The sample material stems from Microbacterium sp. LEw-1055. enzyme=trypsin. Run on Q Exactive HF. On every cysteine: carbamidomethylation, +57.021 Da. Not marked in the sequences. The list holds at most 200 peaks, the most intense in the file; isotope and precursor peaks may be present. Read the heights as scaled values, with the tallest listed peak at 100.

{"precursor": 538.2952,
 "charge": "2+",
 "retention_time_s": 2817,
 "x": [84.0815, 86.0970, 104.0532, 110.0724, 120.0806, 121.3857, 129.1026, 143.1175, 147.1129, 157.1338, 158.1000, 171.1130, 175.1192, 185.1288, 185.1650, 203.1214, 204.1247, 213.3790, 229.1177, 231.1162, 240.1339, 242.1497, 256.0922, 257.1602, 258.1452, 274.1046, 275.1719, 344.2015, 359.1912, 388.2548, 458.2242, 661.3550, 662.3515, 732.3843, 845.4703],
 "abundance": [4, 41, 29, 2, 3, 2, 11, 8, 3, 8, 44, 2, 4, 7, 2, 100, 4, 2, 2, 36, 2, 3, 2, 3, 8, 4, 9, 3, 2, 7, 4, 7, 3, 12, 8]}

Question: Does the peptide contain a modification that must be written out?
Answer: No, there is none to report.

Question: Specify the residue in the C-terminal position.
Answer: K, lysine.

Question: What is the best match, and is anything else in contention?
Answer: MVLAGTDLQK
Reliability: very high, 99%

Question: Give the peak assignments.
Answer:
147.1129,y_1
275.1719,y_2
388.2548,y_3
661.3550,y_6
732.3843,y_7
845.4703,y_8
231.1162,b_2
344.2015,b_3
129.1026,y_1-H2O
257.1602,y_2-H2O
258.1452,y_2-NH3
203.1214,a_2
157.1338,internal LA-CO
185.1288,internal LA
229.1177,internal DL
242.1497,internal LQ
256.0922,internal GTD-H2O
274.1046,internal GTD
458.2242,internal TDLQ
84.0815,imm(K-NH3)
86.0970,imm(L/I)
104.0532,imm(M)
204.1247,a_2 isotope

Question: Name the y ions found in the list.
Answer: y1, y2, y3, y6, y7 and y8.

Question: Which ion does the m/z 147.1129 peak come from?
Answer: The ion observed at m/z 147.1129 is y_1. It represents the last residue (K), charge 1+.

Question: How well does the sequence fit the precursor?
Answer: Computed m/z 538.2944, giving +1.4 ppm error.

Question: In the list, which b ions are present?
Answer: b2 and b3.